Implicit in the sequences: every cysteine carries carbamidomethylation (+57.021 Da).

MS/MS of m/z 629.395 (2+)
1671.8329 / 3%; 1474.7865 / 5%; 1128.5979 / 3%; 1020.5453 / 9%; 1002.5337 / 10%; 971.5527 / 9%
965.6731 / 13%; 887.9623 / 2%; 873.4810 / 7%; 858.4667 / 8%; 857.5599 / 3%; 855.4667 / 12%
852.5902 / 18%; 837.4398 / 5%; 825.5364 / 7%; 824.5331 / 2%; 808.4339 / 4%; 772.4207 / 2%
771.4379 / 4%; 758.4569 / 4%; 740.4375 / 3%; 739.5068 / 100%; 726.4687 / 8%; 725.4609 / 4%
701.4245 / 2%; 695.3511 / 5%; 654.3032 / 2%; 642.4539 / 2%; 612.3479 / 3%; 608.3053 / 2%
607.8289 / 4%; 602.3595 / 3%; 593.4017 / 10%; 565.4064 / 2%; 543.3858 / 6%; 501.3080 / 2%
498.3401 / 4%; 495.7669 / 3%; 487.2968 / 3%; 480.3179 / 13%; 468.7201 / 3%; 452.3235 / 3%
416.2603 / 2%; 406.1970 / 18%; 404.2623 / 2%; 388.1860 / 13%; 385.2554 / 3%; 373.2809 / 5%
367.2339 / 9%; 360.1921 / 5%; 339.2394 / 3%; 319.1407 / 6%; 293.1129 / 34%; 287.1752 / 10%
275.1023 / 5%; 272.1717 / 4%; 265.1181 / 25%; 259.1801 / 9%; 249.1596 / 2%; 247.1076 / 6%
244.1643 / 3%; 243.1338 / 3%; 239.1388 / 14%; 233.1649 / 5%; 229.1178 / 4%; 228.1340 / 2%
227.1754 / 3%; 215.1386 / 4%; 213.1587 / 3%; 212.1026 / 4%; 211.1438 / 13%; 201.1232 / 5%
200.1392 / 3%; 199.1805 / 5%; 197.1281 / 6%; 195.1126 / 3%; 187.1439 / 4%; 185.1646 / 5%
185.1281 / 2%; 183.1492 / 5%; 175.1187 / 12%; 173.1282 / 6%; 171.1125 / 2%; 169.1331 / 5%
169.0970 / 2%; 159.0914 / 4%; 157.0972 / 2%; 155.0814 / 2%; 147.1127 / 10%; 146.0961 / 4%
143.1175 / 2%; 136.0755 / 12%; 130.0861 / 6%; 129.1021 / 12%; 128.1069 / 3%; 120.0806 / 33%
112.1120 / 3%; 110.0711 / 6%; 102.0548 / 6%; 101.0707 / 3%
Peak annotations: 102.0548 a1 | 129.1021 y1-H2O | 130.0861 y1-NH3 | 136.0755 immonium Y | 147.1127 y1 | 265.1181 a2 | 275.1023 b2-H2O | 293.1129 b2 | 367.2339 internal LPVG | 373.2809 y3 | 388.1860 b3-H2O | 406.1970 b3 | 480.3179 internal PVGII | 543.3858 y5 | 593.4017 internal PVGIIL | 642.4539 y6 | 739.5068 y7 | 772.4207 b7 | 852.5902 y8 | 965.6731 y9
Match: EYLLPVGIILK, 0.99
Modified residues: none; Elemental formula: C62H104N12O15; Calculated monoisotopic mass: 1256.7744 Da; Cleavages seen: 8 of 10; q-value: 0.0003; Neutral mass: 1256.775 Da; Order not shown by the fragments: E1-Y2

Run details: The analysed material came from Nicotiana benthamiana. Protease: trypsin. Fragment peaks have been charge-reduced to 1+ wherever their charge could be determined.